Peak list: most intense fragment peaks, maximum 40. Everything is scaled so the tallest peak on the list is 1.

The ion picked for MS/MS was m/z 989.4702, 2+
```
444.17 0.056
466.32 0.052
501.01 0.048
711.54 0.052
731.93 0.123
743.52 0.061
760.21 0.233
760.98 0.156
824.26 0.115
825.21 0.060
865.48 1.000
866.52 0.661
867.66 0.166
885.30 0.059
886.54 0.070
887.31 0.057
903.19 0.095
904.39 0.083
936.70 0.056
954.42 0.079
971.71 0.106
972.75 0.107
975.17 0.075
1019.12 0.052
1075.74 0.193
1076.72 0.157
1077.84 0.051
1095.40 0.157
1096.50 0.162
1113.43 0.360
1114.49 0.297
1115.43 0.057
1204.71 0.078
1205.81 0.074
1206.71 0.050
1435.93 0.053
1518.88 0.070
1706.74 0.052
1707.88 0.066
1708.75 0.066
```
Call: [Acetyl]-DSSQGPC[Carbamidomethyl]EPLPGPLTQPR
Chance of being right: 80%
Identified fragments:
mz,ion
711.54,y(6)
760.21,y(14)^2
824.26,y(15)^2
865.48,y(8)
866.52,y(8)+i
885.30,b(8)-H2O
886.54,b(8)-NH3
903.19,b(8)
1075.74,y(10)
1076.72,y(10)+i
1095.40,b(10)-H2O
1096.50,b(10)-NH3
1113.43,b(10)
1114.49,b(10)+i
1204.71,y(11)
1205.81,y(11)+i
1518.88,y(14)
1706.74,b(16)
1707.88,b(16)+i

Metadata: Taxon: Homo sapiens. Conditions of this sample: strain: MCF-7; material: cells; extract: immunoprecipitate, in-gel trypsin digest. Protease used: trypsin. The fragment scans are low resolution (about ±0.5 m/z).